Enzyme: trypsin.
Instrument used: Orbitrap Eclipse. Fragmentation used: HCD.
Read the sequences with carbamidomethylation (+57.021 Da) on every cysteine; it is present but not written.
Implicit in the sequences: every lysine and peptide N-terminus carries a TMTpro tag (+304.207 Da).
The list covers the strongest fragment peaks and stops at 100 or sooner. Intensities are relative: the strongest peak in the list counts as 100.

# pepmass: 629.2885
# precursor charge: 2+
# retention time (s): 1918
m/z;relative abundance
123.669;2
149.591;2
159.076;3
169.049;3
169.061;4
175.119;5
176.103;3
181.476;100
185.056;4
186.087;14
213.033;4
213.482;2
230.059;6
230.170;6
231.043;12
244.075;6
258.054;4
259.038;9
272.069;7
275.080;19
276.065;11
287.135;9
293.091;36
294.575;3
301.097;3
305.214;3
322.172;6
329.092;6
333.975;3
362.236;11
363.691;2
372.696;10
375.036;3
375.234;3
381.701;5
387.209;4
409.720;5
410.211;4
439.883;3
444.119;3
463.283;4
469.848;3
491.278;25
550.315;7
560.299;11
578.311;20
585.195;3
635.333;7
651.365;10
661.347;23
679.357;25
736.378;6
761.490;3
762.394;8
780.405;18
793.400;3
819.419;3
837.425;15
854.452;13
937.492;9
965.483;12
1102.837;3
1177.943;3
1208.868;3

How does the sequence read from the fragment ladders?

The precursor is at m/z 629.2885, its charge is 2+, and its neutral mass is 1256.562 Da.

In the b series, reading runs from the N-terminus and begins at a proton (1.007):
b1 362.236: +361.229 = G with the terminal +304.21
b2 491.278: +129.042 = E
b3 578.311: +87.033 = S
b4 679.357: +101.046 = T
b5 780.405: +101.048 = T
b6 837.425: +57.020 = G
b7 965.483: +128.058 = Q
End of the b ladder to MH+ - H2O: 274.08 = a gap (could be C(+57.02) + N, in either order)

Sequence with mass gaps: GESTTGQ[gap 274.08].

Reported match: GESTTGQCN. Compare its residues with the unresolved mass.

274.08: C(cam)N, 274.074 by calculation
Calculated mass 1256.563 Da; observed 1256.562 Da.

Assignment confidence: almost certain
Marked peaks: 275.080 y(2)-H2O | 276.065 y(2)-NH3 | 287.135 internal TGQ | 293.091 y(2) | 305.214 whole tag | 362.236 b(1) | 463.283 a(2) | 491.278 b(2) | 550.315 a(3) | 560.299 b(3)-H2O | 578.311 b(3) | 651.365 a(4) | 661.347 b(4)-H2O | 679.357 b(4) | 762.394 b(5)-H2O | 780.405 b(5) | 819.419 b(6)-H2O | 837.425 b(6) | 937.492 a(7) | 965.483 b(7)